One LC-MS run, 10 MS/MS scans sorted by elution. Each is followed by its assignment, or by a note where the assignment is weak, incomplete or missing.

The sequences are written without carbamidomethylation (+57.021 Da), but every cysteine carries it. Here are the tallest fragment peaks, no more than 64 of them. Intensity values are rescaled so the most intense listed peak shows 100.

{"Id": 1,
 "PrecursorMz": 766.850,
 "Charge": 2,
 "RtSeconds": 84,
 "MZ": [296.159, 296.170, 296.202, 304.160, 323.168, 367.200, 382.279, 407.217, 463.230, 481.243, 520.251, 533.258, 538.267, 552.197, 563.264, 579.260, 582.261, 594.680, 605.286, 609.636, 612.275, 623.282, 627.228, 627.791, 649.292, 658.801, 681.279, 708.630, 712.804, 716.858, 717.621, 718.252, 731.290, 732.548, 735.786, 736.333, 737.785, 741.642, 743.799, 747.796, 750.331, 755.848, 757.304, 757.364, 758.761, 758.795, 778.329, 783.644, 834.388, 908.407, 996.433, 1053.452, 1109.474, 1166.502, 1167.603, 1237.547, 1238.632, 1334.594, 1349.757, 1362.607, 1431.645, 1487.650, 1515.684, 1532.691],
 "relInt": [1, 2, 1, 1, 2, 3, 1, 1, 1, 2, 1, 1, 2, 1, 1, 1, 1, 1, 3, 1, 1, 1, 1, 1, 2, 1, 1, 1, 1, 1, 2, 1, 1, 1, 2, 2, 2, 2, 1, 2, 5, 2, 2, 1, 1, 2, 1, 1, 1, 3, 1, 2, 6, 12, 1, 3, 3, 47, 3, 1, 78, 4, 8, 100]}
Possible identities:
- TPPAGGGSSATSGSNER, probability 0.99
Backbone bonds with an ion: 11 of 16 | Order taken from the database: S9-A10, S12-N15, E16-R17
Fragment matches:
b3	296.159
y2	304.160
b4	367.200
b6-H2O	463.230
b6	481.243
b7-H2O	520.251
b7	538.267
y6	649.292
y15-H2O++	658.801
y7	750.331
y9	908.407
y12	1109.474
y13	1166.502
y14	1237.547
y15	1334.594
y16	1431.645
prec	1532.691

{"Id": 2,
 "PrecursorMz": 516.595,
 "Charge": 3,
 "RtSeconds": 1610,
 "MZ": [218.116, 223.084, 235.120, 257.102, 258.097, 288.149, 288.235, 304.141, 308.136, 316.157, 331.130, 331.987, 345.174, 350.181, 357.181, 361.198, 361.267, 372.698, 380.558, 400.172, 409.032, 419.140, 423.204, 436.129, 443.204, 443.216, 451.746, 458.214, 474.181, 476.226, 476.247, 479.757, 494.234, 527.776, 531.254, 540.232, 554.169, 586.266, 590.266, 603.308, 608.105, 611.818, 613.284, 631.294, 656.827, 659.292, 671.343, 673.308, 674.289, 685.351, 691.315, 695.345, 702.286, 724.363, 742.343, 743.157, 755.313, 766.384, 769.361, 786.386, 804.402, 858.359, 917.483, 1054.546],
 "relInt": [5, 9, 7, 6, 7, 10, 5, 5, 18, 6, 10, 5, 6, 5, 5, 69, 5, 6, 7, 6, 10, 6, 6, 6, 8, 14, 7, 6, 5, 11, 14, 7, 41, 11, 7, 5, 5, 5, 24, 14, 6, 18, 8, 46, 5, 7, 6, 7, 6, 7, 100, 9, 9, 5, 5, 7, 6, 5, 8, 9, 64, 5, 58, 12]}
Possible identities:
- TSHPAHLLTNDWR, probability 0.99
Backbone bonds with an ion: 9 of 12 | Order taken from the database: T1-H3, W12-R13
Fragment matches:
internal HP	235.120
b3-H2O	308.136
b6++	316.157
y2	361.198
b7++	372.698
b4	423.204
internal HPAH	443.216
y3-H2O	458.214
y3	476.226
b9++	479.757
b5	494.234
y8++	527.776
y4	590.266
y10-NH3++	603.308
y10++	611.818
b6-H2O	613.284
b6	631.294
y11-H2O++	671.343
y5-H2O	673.308
y5-NH3	674.289
y5	691.315
y6-H2O	786.386
y6	804.402
y7	917.483
y8	1054.546

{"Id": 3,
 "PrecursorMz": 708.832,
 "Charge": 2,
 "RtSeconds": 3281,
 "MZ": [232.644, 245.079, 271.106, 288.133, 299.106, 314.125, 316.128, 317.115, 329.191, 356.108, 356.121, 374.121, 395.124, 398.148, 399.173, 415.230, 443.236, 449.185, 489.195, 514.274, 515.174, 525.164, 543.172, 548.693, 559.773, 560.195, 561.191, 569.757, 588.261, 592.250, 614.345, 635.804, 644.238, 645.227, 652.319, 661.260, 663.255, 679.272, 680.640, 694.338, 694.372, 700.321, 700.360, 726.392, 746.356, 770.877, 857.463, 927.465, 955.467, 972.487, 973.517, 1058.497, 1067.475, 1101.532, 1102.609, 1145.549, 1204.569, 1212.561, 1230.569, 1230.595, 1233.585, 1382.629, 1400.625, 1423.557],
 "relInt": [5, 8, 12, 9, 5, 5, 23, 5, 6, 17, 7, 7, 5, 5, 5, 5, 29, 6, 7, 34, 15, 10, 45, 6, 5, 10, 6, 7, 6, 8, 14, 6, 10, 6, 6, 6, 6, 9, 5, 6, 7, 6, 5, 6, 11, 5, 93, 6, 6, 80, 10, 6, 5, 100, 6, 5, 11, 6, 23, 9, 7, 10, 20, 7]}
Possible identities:
- WEEDFPVANGPR, probability 0.99
Backbone bonds with an ion: 7 of 11 | Order taken from the database: F5-V7, G10-R12
Fragment matches:
a2	288.133
b2	316.128
y3	329.191
internal EED-H2O	356.108
internal EED	374.121
internal FPVA	415.230
y4	443.236
internal EDFP	489.195
y5	514.274
b4	560.195
prec-NH3++	700.321
y8	857.463
y9-NH3	955.467
y9	972.487
y10	1101.532
y11-H2O	1212.561
y11	1230.569

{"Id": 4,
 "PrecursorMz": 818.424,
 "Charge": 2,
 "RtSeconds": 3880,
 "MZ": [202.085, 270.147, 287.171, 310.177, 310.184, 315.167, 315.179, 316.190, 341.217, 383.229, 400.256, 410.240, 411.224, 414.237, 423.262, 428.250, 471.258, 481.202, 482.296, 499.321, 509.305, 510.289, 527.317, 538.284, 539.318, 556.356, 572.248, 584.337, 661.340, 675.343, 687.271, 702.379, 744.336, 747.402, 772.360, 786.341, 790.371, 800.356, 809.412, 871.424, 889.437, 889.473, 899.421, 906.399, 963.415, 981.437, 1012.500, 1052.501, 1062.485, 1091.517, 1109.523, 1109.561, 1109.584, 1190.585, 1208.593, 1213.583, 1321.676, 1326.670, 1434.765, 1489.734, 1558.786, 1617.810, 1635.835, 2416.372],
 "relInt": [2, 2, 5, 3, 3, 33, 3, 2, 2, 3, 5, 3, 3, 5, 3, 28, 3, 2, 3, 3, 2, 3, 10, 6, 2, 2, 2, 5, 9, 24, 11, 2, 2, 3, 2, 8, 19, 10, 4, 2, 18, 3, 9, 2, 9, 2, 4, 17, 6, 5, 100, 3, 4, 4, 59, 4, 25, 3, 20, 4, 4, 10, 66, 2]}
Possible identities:
- SNILVGYVDHDLYK, probability 0.99
Backbone bonds with an ion: 12 of 13 | Order taken from the database: S1-N2
Fragment matches:
b2	202.085
a3	287.171
y2	310.177
b3	315.167
internal NIL	341.217
a4	400.256
b4-H2O	410.240
b4-NH3	411.224
y3	423.262
b4	428.250
internal DHDL	481.202
a5	499.321
b5-H2O	509.305
b5-NH3	510.289
b5	527.317
y4	538.284
b6	584.337
y11++	661.340
y5	675.343
b7	747.402
y6-H2O	772.360
y6	790.371
prec-H2O++	809.412
y7-H2O	871.424
y7	889.437
y8	1052.501
y9-H2O	1091.517
y9	1109.523
y10-H2O	1190.585
y10	1208.593
b11	1213.583
y11	1321.676
b12	1326.670
y12	1434.765
b13	1489.734
prec	1635.835

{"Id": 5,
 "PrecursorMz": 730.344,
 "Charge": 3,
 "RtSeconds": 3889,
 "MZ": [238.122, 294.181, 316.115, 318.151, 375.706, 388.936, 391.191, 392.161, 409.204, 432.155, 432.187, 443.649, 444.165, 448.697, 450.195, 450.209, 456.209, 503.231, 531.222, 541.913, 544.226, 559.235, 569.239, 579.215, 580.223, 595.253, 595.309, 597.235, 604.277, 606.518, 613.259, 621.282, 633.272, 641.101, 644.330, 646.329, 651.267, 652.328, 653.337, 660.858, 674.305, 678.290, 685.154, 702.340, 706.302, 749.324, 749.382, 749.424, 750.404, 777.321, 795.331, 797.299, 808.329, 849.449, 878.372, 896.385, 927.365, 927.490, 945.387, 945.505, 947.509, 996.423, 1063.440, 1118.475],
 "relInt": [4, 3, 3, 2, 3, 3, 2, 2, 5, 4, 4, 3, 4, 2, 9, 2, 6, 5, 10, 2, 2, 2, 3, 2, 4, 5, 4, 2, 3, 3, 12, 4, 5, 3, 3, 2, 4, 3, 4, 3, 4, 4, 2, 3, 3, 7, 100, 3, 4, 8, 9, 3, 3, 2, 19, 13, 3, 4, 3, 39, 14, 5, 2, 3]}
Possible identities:
- AEVCATYTYGQPVPGSVDFK, probability 0.90
Backbone bonds with an ion: 9 of 19 | Order taken from the database: A1-A5, T6-Y7, Y9-Q11, P12-V13, S16-V17, F19-K20
Fragment matches:
y2	294.181
y6-NH3++	318.151
y3-H2O	391.191
y3	409.204
internal TYGQ	450.195
internal PGSVD	456.209
a5	503.231
b5	531.222
y5	595.309
y6	652.328
y7	749.382
b7-H2O	777.321
b7	795.331
b8-H2O	878.372
b8	896.385
y9-H2O	927.490
y9	945.505

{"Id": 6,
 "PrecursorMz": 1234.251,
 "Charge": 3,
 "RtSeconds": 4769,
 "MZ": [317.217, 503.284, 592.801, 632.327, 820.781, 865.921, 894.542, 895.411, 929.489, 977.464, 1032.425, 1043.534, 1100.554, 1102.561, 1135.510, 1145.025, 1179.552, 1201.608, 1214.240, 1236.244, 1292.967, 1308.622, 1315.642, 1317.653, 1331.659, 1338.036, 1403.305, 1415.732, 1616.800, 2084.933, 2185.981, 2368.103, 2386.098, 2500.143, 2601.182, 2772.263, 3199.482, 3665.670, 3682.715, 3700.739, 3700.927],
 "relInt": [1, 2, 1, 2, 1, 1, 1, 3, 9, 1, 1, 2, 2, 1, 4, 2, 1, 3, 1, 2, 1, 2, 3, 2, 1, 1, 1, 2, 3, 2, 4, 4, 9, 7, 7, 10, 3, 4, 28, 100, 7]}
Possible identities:
- TLQCTQHPLDIPDDATFMTTVNTGNPSIEGEGLK, probability 0.90
Backbone bonds with an ion: 11 of 33 | Order taken from the database: T1-F17, T20-V21, P26-I28, G30-E31, G32-K34
Fragment matches:
y3	317.217
y5	503.284
y6	632.327
y17-NH3++	865.921
b16-NH3++	895.411
y9	929.489
b17++	977.464
y10	1043.534
y11	1100.554
b20-NH3++	1135.510
y12	1201.608
y13	1315.642
y16	1616.800
b18	2084.933
b19	2185.981
b21-H2O	2368.103
b21	2386.098
b22	2500.143
b23	2601.182
b25	2772.263
prec	3700.739

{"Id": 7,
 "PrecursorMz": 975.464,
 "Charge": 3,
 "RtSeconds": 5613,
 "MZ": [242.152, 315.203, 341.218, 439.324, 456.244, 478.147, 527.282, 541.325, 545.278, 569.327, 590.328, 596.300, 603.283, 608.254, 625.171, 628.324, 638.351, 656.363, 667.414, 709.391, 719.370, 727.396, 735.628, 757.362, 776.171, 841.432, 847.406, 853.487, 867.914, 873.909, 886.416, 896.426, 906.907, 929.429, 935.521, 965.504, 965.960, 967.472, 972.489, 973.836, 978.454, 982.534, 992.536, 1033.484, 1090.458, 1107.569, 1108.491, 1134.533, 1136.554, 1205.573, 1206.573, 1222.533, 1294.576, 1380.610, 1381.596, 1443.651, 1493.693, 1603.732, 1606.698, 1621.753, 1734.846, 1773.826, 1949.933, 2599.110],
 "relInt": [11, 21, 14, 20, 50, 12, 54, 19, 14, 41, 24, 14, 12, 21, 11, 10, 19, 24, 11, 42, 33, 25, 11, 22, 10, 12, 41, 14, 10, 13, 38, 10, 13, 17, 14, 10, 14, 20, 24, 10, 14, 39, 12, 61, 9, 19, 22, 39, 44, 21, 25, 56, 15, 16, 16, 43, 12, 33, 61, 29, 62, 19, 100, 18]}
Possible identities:
- VIILNNWEMCADM(ox)LATFEETPDPAK, probability 0.65
- VIILNNWEM(ox)CADMLATFEETPDPAK, probability 0.20
The doubt is over which residue is modified.
Fragment matches under the best match:
y3	315.203
internal ILN	341.218
b4	439.324
y5	527.282
y11++	603.283
y6	628.324
b6	667.414
y7	757.362
b7	853.487
y8	886.416
b8-NH3	965.504
b8	982.534
y9	1033.484
y10	1134.533
y11	1205.573
y11 isotope	1206.573
b13	1606.698
b15-NH3	1773.826
y22	2599.110
Looks chimeric with: DVLQLSANMEEEGTGISR, 2+, precursor 974.97. Ions: b4 456.244, b5 569.327, y6 590.328, b6 656.363, y7 719.370, b7 727.396, y10 1108.491, y11 1222.533, y13 1380.610, y14 1493.693, y15 1621.753

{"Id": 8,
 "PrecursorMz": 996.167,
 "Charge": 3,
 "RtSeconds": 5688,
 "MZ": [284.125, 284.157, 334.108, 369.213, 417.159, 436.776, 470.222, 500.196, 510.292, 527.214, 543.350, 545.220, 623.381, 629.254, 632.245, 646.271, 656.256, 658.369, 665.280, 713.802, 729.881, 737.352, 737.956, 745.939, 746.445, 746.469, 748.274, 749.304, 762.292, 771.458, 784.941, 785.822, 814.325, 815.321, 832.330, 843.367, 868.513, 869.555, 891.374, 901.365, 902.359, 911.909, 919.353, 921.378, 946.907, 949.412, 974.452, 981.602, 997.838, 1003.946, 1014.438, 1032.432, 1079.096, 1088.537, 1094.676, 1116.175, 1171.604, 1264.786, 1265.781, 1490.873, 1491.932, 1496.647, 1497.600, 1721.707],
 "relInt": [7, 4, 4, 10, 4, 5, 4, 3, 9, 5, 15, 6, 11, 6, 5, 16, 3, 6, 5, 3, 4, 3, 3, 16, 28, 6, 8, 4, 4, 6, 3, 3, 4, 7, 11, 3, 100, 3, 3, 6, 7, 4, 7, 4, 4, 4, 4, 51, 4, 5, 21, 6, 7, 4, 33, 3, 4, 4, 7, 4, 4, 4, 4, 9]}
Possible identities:
- DAETQTDASISM(ox)ETPEGIILPLDPVSLK, probability 0.99
Backbone bonds with an ion: 14 of 27 | Order taken from the database: D1-T4, D7-A8, S11-T14, P15-E16, G17-I18, P24-K28
Fragment matches:
internal PEG	284.125
internal PVS	284.157
b4	417.159
internal PEGII	510.292
b5-H2O	527.214
y5	543.350
b5	545.220
b6-NH3	629.254
b6	646.271
y6	658.369
y14++	745.939
y14++ isotope	746.445
y7	771.458
b8-H2O	814.325
b8-NH3	815.321
b8	832.330
y8	868.513
b9-H2O	901.365
b9	919.353
y9	981.602
b10-H2O	1014.438
b10	1032.432
y10	1094.676
y12	1264.786
y14	1490.873

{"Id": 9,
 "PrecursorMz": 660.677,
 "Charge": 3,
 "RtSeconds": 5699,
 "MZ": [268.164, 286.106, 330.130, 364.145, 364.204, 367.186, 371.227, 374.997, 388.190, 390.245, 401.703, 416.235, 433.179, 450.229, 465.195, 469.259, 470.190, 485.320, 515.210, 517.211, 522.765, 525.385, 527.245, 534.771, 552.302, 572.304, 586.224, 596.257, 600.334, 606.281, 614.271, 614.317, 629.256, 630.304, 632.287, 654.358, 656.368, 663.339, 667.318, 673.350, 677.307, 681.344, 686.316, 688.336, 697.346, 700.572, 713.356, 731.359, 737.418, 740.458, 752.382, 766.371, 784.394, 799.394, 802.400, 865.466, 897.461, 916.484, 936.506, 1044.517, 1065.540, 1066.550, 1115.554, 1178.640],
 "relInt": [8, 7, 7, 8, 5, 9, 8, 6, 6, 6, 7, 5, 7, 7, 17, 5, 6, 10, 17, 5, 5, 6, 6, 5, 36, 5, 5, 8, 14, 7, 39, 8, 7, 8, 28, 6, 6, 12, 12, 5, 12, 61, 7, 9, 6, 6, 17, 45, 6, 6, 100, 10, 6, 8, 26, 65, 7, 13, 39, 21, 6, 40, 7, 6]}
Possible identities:
- STQDTVVALEALAEYELK, probability 0.99
Backbone bonds with an ion: 9 of 17 | Order taken from the database: S1-V6, Y15-K18
Fragment matches:
y3-H2O	371.227
b5-H2O	515.210
y4	552.302
b6-H2O	614.271
b6	632.287
y5-H2O	663.339
y5	681.344
b7-H2O	713.356
b7	731.359
y6	752.382
b8-H2O	784.394
b8	802.400
y7	865.466
b9-H2O	897.461
y8	936.506
b10	1044.517
y9	1065.540
b11	1115.554
y10	1178.640

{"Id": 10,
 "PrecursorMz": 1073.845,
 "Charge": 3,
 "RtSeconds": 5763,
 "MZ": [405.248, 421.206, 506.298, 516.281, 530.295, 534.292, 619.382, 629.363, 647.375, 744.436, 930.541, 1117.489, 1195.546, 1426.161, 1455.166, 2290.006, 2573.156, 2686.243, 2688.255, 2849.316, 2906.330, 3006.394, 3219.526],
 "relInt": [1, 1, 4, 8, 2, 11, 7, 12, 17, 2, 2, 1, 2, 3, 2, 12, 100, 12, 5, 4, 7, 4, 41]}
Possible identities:
- ITVGYIPSVGMAYYAEFALVETHCPMGSR, probability 0.60
Fragment matches:
internal TVGY	421.206
a5	506.298
b5-H2O	516.281
b5	534.292
a6	619.382
b6-H2O	629.363
b6	647.375
b7	744.436
y20	2290.006
y23	2573.156
y24	2686.243
y25	2849.316
y26	2906.330
prec	3219.526

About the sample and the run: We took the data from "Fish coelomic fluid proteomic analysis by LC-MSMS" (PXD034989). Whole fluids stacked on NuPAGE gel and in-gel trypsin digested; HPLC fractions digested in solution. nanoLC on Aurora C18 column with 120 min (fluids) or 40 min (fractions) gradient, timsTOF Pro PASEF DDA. Digestion of the proteins employed trypsin. The mass spectrometer was timsTOF Pro.